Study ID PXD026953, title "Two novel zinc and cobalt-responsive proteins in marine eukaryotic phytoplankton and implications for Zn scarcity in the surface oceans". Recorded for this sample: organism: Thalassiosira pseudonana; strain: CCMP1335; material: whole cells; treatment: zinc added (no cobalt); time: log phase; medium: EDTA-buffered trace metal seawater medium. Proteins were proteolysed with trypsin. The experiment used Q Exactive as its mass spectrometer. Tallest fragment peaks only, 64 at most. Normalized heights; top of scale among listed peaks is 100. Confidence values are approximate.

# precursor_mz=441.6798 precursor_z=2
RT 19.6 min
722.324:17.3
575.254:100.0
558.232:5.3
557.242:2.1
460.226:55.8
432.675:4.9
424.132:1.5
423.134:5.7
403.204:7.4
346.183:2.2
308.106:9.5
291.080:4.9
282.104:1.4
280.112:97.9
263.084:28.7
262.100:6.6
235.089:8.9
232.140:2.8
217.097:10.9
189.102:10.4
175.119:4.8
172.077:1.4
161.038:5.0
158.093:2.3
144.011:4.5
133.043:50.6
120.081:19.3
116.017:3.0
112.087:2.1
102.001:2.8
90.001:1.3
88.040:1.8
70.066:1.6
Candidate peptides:
* C(+57.02)FDGGNGR	99%
PTMs: carbamidomethylation on C1 | Formula: C34H51N13O13S | Calculated mass: 881.3450 Da | Error: +0.1 ppm | Share of listed intensity explained: 81% | Measured neutral mass: 881.345 Da | Residues whose order the peaks leave open: none
Assigned peaks: D immonium = 88.040, R-NH3 immonium = 112.087, F immonium = 120.081, a1 = 133.043, y1-NH3 = 158.093, y1 = 175.119, y2 = 232.140, a2 = 280.112, b2 = 308.106, y3 = 346.183, y4 = 403.204, b3 = 423.134, precursor-H2O 2+ = 432.675, y5 = 460.226, y6-H2O = 557.242, y6-NH3 = 558.232, y6 = 575.254, y7 = 722.324